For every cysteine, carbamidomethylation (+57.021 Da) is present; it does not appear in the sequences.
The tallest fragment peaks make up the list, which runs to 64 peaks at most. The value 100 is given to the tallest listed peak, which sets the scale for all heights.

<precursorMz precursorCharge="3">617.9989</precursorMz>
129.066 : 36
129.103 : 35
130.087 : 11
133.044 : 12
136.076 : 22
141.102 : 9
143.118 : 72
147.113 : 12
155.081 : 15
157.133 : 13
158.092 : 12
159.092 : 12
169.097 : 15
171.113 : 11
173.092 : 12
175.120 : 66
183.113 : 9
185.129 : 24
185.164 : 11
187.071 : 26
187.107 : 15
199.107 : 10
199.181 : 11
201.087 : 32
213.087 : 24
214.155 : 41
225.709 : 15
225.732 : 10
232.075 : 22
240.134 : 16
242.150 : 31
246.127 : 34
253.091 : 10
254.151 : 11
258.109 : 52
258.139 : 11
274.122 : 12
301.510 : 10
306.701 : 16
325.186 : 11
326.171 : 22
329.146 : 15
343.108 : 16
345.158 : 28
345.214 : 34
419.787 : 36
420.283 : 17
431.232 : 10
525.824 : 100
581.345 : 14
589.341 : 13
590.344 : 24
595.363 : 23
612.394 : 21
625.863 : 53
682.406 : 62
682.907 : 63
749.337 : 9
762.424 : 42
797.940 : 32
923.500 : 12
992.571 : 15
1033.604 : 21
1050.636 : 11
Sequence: AGEACLAEPDILPALRR (prob. 99%)
Modified residues: only the fixed ones | Calculated mass: 1850.9673 Da | Precursor mass error: +4.1 ppm | Share of listed intensity explained: 65% | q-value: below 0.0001
Labelled peaks: b2 129.066 | Imm-C(cam) 133.044 | int. PA-CO 141.102 | int. LA-CO 157.133 | y1-NH3 158.092 | int. PA 169.097 | int. EA-CO 173.092 | y1 175.120 | int. LA 185.129 | int. GE 187.071 | int. EA 201.087 | int. PD 213.087 | int. AC 232.075 | int. CL-CO 246.127 | b3 258.109 | int. CL 274.122 | y5++ 306.701 | int. PDI 326.171 | b4 329.146 | int. ACL 345.158 | y7++ 419.787 | y9++ 525.824 | y10-H2O++ 581.345 | y10++ 590.344 | y5-NH3 595.363 | y5 612.394 | y11++ 625.863 | y12++ 682.406 | y12++ isotope 682.907 | y13++ 762.424 | y14++ 797.940 | y9-NH3 1033.604 | y9 1050.636

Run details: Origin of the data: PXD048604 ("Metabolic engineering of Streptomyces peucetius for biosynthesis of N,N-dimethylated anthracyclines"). The sample was prepared from Streptomyces peucetius subsp. caesius. Protease for the digest: trypsin. Fragmentation by HCD; spectra measured on Q Exactive HF.